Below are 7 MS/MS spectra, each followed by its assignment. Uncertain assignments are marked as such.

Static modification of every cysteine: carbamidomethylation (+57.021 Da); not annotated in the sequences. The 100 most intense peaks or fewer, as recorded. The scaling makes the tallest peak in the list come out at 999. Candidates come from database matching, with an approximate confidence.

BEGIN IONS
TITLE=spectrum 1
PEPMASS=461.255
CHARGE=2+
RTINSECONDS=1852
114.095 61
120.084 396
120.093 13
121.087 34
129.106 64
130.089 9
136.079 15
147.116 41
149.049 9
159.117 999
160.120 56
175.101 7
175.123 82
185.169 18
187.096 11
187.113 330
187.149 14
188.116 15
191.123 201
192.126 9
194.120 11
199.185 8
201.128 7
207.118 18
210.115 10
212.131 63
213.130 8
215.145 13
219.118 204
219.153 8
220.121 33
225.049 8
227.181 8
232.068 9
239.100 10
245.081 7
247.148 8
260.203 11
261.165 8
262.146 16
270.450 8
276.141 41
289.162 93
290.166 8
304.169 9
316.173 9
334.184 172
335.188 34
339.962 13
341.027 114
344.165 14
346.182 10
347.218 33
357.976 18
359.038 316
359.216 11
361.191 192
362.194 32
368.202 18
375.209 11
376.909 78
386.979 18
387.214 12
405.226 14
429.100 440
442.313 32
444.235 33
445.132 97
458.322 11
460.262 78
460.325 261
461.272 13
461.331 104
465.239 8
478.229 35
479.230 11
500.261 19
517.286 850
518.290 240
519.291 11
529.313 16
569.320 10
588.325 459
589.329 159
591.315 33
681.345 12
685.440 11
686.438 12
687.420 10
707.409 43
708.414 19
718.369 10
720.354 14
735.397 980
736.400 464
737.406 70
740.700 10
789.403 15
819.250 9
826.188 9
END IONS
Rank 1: WFARVNK selected as M+1 (0.35) / WFARVN[+0.9840]K (0.15)
The extra dalton could be deamidation or an isotope peak.
Fragment ions, taking the likeliest candidate: -

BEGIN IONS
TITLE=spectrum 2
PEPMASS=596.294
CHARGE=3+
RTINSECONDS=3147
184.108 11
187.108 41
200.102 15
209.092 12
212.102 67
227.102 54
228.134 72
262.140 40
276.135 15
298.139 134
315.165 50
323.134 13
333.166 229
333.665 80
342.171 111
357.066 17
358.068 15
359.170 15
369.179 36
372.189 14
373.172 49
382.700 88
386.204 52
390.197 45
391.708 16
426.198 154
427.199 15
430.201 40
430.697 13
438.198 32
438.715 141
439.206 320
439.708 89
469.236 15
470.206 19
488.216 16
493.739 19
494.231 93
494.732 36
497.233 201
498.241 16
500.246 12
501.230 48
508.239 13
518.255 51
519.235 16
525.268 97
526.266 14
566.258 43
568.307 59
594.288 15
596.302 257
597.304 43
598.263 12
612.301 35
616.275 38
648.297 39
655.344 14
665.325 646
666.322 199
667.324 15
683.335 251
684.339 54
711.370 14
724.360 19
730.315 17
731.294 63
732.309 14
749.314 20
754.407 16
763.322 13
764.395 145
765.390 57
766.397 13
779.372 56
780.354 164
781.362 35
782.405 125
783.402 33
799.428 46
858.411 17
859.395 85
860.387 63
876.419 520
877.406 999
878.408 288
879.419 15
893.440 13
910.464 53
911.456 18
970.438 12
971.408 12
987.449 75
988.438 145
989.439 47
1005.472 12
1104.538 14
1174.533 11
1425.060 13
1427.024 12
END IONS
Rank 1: APEAQVSVQPN[+0.9840]FQQDK (0.98)
Mods: deamidation on N11; Chemical formula: C77H119N21O28; Calculated monoisotopic mass: 1785.8533 Da; Matched intensity: 75%; From protein: Prostaglandin-H2 D-isomerase (PTGDS, P41222); Order not fixed by the main ion series: P2-E3, V6-S7, D15-K16
Fragment ions:
- 187.108: internal VS
- 200.102: internal AQ
- 209.092: internal PE-H2O
- 227.102: internal PE
- 228.134: internal QV
- 262.140: y2
- 276.135: internal FQ
- 298.139: b3
- 315.165: internal QVS
- 333.166: y5++
- 333.665: y5++ M+1
- 369.179: b4
- 372.189: y3-H2O
- 373.172: y3-NH3
- 386.204: internal AQVS
- 390.197: y3
- 426.198: internal PEAQ
- 427.199: internal PEAQ M+1
- 430.201: y7-H2O++
- 430.697: y7-NH3++
- 439.206: y7++
- 439.708: y7++ M+1
- 488.216: internal QPN[+0.9840]F
- 494.231: y8-H2O++
- 494.732: y8-H2O++ M+1
- 497.233: b5
- 498.241: b5 M+1
- 500.246: y4-H2O
- 501.230: y4-NH3
- 518.255: y4
- 525.268: internal PEAQV
- 526.266: internal PEAQV M+1
- 612.301: internal PEAQVS
- 616.275: internal PN[+0.9840]FQQ
- 648.297: y5-NH3
- 655.344: a7
- 665.325: y5
- 666.322: y5 M+1
- 667.324: y5 M+2
- 683.335: b7
- 684.339: b7 M+1
- 754.407: a8
- 763.322: y6-NH3
- 764.395: b8-H2O
- 780.354: y6
- 781.362: y6 M+1
- 782.405: b8
- 783.402: b8 M+1
- 858.411: y15++
- 859.395: y7-H2O
- 860.387: y7-NH3
- 877.406: y7
- 878.408: y7 M+1
- 879.419: y7 M+2
- 893.440: b9-NH3
- 910.464: b9
- 987.449: y8-H2O
- 988.438: y8-NH3
- 989.439: y8-NH3 M+1
- 1005.472: y8
- 1104.538: y9
- 1174.533: y10-NH3

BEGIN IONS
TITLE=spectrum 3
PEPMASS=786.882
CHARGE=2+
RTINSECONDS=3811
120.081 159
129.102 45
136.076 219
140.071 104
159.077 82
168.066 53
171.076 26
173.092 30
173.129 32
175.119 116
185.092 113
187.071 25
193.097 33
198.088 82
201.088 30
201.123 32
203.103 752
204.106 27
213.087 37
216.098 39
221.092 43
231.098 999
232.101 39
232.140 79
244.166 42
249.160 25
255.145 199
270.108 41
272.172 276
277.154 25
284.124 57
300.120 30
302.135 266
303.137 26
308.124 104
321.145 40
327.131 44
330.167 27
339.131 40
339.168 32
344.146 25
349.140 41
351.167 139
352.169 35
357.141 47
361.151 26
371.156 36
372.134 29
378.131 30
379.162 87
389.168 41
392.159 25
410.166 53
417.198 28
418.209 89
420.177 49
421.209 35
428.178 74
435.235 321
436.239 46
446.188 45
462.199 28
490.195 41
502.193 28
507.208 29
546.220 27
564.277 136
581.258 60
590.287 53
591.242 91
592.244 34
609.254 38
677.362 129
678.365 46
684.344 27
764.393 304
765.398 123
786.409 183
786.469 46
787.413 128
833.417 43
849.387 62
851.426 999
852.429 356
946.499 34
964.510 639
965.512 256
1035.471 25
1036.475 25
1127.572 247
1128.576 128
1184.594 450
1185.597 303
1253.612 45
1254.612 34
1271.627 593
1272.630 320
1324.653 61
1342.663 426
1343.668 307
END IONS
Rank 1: TEASGYISSLEYPR (0.99)
Mods: none; Chemical formula: C69H105N17O25; Calculated monoisotopic mass: 1571.7468 Da; Matched intensity: 84%; From protein: Complement C1r subcomponent (C1R, P00736); Order not fixed by the main ion series: T1-E2
Fragment ions:
- 136.076: Imm-Y
- 159.077: internal AS
- 173.092: internal EA-CO
- 173.129: internal IS-CO
- 175.119: y1
- 193.097: internal GY-CO
- 198.088: internal ASG-H2O
- 201.088: internal EA
- 201.123: internal IS
- 203.103: a2
- 204.106: a2 M+1
- 213.087: b2-H2O
- 216.098: internal ASG
- 221.092: internal GY
- 231.098: b2
- 232.101: b2 M+1
- 249.160: internal YI-CO
- 255.145: y2-NH3
- 272.172: y2
- 277.154: internal YI
- 284.124: b3-H2O
- 302.135: b3
- 303.137: b3 M+1
- 308.124: internal SGY
- 330.167: internal SLE
- 371.156: b4-H2O
- 379.162: internal ASGY
- 389.168: b4
- 417.198: internal SSLE
- 418.209: y3-NH3
- 421.209: internal SGYI
- 428.178: b5-H2O
- 435.235: y3
- 436.239: y3 M+1
- 446.188: b5
- 564.277: y4
- 581.258: a6
- 591.242: b6-H2O
- 592.244: b6-H2O M+1
- 609.254: b6
- 677.362: y5
- 678.365: y5 M+1
- 764.393: y6
- 765.398: y6 M+1
- 833.417: y7-H2O
- 851.426: y7
- 852.429: y7 M+1
- 946.499: y8-H2O
- 964.510: y8
- 965.512: y8 M+1
- 1127.572: y9
- 1128.576: y9 M+1
- 1184.594: y10
- 1185.597: y10 M+1
- 1253.612: y11-H2O
- 1254.612: y11-H2O M+1
- 1271.627: y11
- 1272.630: y11 M+1
- 1324.653: y12-H2O
- 1342.663: y12
- 1343.668: y12 M+1

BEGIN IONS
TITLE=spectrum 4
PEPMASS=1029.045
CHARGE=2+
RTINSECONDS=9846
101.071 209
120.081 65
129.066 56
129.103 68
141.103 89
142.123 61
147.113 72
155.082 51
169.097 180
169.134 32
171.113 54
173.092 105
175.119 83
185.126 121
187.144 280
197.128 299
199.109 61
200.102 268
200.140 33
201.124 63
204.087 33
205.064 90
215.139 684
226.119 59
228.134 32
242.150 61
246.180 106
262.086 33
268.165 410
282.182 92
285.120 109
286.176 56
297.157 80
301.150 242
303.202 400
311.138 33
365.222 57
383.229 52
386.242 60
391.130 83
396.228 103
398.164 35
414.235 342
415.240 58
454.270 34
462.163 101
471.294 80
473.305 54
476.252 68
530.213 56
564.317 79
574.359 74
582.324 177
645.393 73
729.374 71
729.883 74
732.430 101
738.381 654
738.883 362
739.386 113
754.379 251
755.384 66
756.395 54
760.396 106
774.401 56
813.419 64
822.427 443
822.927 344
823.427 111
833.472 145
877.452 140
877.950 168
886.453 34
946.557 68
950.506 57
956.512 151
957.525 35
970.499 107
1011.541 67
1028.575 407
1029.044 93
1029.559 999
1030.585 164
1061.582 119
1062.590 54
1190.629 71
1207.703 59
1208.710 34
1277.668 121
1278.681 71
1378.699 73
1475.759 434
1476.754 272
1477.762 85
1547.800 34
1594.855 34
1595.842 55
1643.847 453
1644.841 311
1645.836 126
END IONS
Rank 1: LTAQPAPTSEDLTSATNIVK (0.99)
Mods: none; Chemical formula: C88H149N23O33; Calculated monoisotopic mass: 2056.0688 Da; Matched intensity: 67%; From protein: Alpha-2-macroglobulin (A2M, P01023); Order not fixed by the main ion series: L1-T2, P5-A6, N17-I18
Fragment ions:
- 101.071: Imm-Q
- 129.103: y1-H2O
- 141.103: internal PA-CO
- 147.113: y1
- 155.082: internal TA-H2O
- 169.097: internal PA
- 171.113: internal PT-CO
- 173.092: internal TA
- 187.144: a2
- 197.128: b2-H2O
- 199.109: internal PT
- 200.102: internal AQ
- 200.140: internal NI-CO
- 215.139: b2
- 226.119: internal QP
- 228.134: internal NI
- 246.180: y2
- 268.165: b3-H2O
- 286.176: b3
- 297.157: internal AQP
- 301.150: internal TAQ
- 386.242: a4
- 396.228: b4-H2O
- 414.235: b4
- 415.240: b4 M+1
- 473.305: y4
- 530.213: internal PTSED
- 564.317: b6-H2O
- 574.359: y5
- 582.324: b6
- 645.393: y6
- 729.374: y14-H2O++
- 732.430: y7
- 738.381: y14++
- 738.883: y14++ M+1
- 739.386: y14++ M+2
- 813.419: y16-H2O++
- 822.427: y16++
- 822.927: y16++ M+1
- 823.427: y16++ M+2
- 833.472: y8
- 877.452: y17-H2O++
- 877.950: y17-NH3++
- 886.453: y17++
- 946.557: y9
- 1029.044: parent++
- 1061.582: y10
- 1062.590: y10 M+1
- 1190.629: y11
- 1277.668: y12
- 1278.681: y12 M+1
- 1378.699: y13
- 1475.759: y14
- 1476.754: y14 M+1
- 1477.762: y14 M+2
- 1643.847: y16
- 1644.841: y16 M+1
- 1645.836: y16 M+2

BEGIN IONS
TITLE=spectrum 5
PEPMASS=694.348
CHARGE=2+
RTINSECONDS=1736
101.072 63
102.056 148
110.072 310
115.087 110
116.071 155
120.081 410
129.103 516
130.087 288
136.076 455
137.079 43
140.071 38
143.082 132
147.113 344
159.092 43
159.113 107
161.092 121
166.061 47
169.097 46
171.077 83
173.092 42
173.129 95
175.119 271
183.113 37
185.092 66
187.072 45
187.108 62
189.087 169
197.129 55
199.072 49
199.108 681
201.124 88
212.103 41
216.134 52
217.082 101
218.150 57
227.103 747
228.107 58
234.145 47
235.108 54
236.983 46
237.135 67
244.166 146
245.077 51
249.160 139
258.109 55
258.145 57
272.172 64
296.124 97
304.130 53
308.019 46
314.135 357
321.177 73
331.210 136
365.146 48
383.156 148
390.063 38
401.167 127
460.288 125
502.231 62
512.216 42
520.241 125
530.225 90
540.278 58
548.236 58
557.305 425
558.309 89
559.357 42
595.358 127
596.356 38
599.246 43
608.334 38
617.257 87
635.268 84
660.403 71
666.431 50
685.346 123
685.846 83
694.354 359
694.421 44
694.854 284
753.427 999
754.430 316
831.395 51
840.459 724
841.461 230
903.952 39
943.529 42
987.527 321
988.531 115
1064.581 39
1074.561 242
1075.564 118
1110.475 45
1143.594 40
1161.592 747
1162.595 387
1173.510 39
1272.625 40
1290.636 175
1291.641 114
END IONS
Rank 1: PESSFSPVPEGVR (0.99)
Mods: none; Chemical formula: C61H94N16O21; Calculated monoisotopic mass: 1386.6779 Da; Matched intensity: 62%; From protein: CD5 antigen-like (CD5L, O43866); Order not fixed by the main ion series: P7-V8, P9-E10, G11-V12
Fragment ions:
- 102.056: Imm-E
- 120.081: Imm-F
- 175.119: y1
- 185.092: internal SP
- 187.072: internal EG
- 189.087: internal ES-CO
- 197.129: internal PV
- 199.072: internal ES-H2O
- 199.108: a2
- 217.082: internal ES
- 227.103: b2
- 228.107: b2 M+1
- 235.108: internal SF
- 296.124: b3-H2O
- 314.135: b3
- 331.210: y3
- 383.156: b4-H2O
- 401.167: b4
- 520.241: a5
- 530.225: b5-H2O
- 540.278: y5-NH3
- 548.236: b5
- 557.305: y5
- 558.309: y5 M+1
- 617.257: b6-H2O
- 635.268: b6
- 685.346: parent-H2O++
- 685.846: parent-H2O++ M+1
- 753.427: y7
- 754.430: y7 M+1
- 831.395: b8
- 840.459: y8
- 841.461: y8 M+1
- 987.527: y9
- 988.531: y9 M+1
- 1074.561: y10
- 1075.564: y10 M+1
- 1161.592: y11
- 1162.595: y11 M+1
- 1272.625: y12-H2O
- 1290.636: y12
- 1291.641: y12 M+1

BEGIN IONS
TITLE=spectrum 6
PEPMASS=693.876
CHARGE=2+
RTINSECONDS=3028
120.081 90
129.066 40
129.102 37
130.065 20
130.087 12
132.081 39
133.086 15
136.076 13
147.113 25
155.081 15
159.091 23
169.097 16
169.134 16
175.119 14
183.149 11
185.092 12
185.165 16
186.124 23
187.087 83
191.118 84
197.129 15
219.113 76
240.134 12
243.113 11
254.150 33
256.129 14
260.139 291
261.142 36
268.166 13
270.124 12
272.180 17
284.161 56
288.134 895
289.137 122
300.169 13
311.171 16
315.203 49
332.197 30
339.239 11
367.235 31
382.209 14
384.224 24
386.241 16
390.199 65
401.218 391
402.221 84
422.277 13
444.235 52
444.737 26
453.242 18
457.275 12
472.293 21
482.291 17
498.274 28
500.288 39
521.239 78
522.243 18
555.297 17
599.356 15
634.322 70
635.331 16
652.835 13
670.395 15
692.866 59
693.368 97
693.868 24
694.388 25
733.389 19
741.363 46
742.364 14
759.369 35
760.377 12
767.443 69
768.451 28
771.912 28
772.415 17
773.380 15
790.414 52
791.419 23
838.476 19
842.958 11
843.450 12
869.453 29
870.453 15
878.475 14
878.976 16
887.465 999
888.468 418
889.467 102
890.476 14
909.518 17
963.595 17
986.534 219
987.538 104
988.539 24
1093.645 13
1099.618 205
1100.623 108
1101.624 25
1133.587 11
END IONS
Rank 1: TWIVPGVLMGGEK (0.99)
Mods: none; Chemical formula: C64H103N15O17S; Calculated monoisotopic mass: 1385.7377 Da; Matched intensity: 76%; From protein: ATP-dependent DNA helicase DDX31 (DDX31, Q9H8H2); Order not fixed by the main ion series: T1-W2, G10-E12
Fragment ions:
- 129.102: y1-H2O
- 130.087: y1-NH3
- 147.113: y1
- 155.081: internal PG
- 159.091: Imm-W
- 169.134: internal VP-CO
- 197.129: internal VP
- 254.150: internal VPG
- 260.139: a2
- 261.142: a2 M+1
- 270.124: b2-H2O
- 288.134: b2
- 289.137: b2 M+1
- 300.169: internal WI
- 367.235: internal IVPG
- 390.199: y4
- 401.218: b3
- 402.221: b3 M+1
- 444.235: y9++
- 444.737: y9++ M+1
- 472.293: a4
- 498.274: internal PGVLM
- 500.288: b4
- 521.239: y5
- 522.243: y5 M+1
- 555.297: internal PGVLMG
- 634.322: y6
- 635.331: y6 M+1
- 733.389: y7
- 773.380: y8-NH3
- 790.414: y8
- 791.419: y8 M+1
- 869.453: y9-H2O
- 870.453: y9-H2O M+1
- 887.465: y9
- 888.468: y9 M+1
- 889.467: y9 M+2
- 890.476: y9 M+3
- 986.534: y10
- 987.538: y10 M+1
- 988.539: y10 M+2
- 1099.618: y11
- 1100.623: y11 M+1
- 1101.624: y11 M+2

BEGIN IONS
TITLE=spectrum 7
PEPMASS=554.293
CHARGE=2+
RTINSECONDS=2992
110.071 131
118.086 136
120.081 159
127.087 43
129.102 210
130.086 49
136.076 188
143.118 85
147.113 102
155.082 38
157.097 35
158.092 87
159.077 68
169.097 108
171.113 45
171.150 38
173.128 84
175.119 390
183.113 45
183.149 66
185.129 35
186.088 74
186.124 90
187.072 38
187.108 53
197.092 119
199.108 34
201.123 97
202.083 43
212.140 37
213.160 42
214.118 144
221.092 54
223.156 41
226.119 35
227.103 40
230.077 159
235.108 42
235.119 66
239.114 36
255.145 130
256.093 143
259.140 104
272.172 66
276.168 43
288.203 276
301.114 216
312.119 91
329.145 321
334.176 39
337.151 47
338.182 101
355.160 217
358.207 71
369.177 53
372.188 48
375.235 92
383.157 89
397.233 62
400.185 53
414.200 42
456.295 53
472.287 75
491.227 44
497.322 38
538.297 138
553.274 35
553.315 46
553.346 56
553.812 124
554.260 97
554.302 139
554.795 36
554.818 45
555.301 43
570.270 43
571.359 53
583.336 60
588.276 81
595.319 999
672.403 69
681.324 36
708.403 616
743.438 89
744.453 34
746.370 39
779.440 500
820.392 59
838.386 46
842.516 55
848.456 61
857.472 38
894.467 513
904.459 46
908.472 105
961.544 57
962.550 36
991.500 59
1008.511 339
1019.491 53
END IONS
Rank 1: VNDALGYVTR (0.99)
Mods: none; Chemical formula: C48H78N14O16; Calculated monoisotopic mass: 1106.5720 Da; Matched intensity: 57%; From protein: Collagen alpha-1(VI) chain (COL6A1, P12109); Order not fixed by the main ion series: none
Fragment ions:
- 136.076: Imm-Y
- 143.118: internal LG-CO
- 158.092: y1-NH3
- 159.077: internal DA-CO
- 171.113: internal LG
- 173.128: internal VT-CO
- 175.119: y1
- 183.113: internal VT-H2O
- 185.129: internal AL
- 186.124: a2
- 187.072: internal DA
- 197.092: b2-NH3
- 201.123: internal VT
- 202.083: internal ND-CO
- 214.118: b2
- 221.092: internal GY
- 230.077: internal ND
- 259.140: y2-NH3
- 276.168: y2
- 301.114: internal NDA
- 312.119: b3-NH3
- 329.145: b3
- 334.176: internal LGY
- 358.207: y3-NH3
- 372.188: a4
- 375.235: y3
- 383.157: b4-NH3
- 400.185: b4
- 414.200: internal NDAL
- 538.297: y4
- 595.319: y5
- 708.403: y6
- 779.440: y7
- 894.467: y8
- 1008.511: y9

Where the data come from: Species sampled: Homo sapiens. Tandem mass spectra were obtained by HCD.